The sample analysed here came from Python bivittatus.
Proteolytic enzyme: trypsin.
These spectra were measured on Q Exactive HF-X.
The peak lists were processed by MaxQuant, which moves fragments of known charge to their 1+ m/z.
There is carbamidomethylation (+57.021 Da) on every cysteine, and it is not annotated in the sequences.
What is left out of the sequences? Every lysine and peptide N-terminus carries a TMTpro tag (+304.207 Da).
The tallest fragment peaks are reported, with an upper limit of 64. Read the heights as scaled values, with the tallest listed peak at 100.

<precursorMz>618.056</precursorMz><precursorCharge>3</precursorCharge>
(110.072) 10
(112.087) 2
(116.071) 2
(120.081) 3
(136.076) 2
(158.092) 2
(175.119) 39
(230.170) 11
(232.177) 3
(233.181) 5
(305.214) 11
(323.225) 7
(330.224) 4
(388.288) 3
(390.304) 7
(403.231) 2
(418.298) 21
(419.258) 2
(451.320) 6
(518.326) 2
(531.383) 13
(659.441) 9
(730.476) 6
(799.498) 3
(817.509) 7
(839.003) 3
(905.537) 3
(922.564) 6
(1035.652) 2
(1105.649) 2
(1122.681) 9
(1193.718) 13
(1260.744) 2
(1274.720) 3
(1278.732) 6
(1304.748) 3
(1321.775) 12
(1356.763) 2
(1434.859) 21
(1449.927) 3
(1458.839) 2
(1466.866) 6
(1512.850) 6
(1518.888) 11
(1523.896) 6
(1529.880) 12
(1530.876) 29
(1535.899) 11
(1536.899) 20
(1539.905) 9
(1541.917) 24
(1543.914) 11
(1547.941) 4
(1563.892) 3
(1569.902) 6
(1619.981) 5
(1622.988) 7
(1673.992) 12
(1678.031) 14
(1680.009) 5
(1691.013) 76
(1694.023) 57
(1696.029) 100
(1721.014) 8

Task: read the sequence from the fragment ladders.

With m/z 618.056 and charge 3+, the precursor has a neutral mass of 1851.146 Da.

Reading from the C-terminal end, the y series starts at water plus a proton (19.018):
y1 175.119: +156.101 = R
y3 403.231: +228.112 = a gap (could be D + L/I, or E + V, or M + P, in either order)
y5 922.564: +519.333 = a gap (could be K(+304.21) + S, in either order)
y6 1035.652: +113.088 = L/I
y7 1122.681: +87.029 = S
y8 1193.718: +71.037 = A
y9 1321.775: +128.057 = Q
y10 1434.859: +113.084 = L/I
Mass difference, last y ion to MH+: 417.29 = L/I with the terminal +304.21

b series, N-terminal residue first, counted from a proton (1.007):
b1 418.298: +417.291 = L/I with the terminal +304.21
b2 531.383: +113.085 = L/I
b3 659.441: +128.058 = Q
b4 730.476: +71.035 = A
b5 817.509: +87.033 = S
b(n) 1449.927: +632.418 = a gap that this step does not resolve
b(n) 1678.031: +228.104 = a gap (could be D + L/I, or E + V, or M + P, or N + N, in either order)
From: last b ion; to: whole peptide (MH+ - H2O); difference: 156.11 = R

The steps fix LLQASL[gap 519.333][gap 228.104]R, where a mass stands for residues that they leave open. Read L as L or I.

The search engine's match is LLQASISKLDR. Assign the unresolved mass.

519.333 Da is SK(tmtpro), whose residues add up to 519.334.
228.104 Da is LD, whose residues add up to 228.111.
Its calculated mass is 1851.144 Da, and the precursor gives 1851.146.

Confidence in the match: 0.99
Fragment ions: 175.119 (y1), 418.298 (b1), 1434.859 (y10), 1678.031 (b10), 531.383 (b2), 1193.718 (y8), 1321.775 (y9), 305.214 (intact tag), 659.441 (b3), 1122.681 (y7), 390.304 (a1), 817.509 (b5), 922.564 (y5), 730.476 (b4), 799.498 (b5-H2O), 905.537 (y5-NH3), 1304.748 (y9-NH3), 1449.927 (b8), 158.092 (y1-NH3), 1035.652 (y6), 518.326 (y6 2+), 403.231 (y3), 112.087 (immonium R-NH3), 1105.649 (y7-NH3)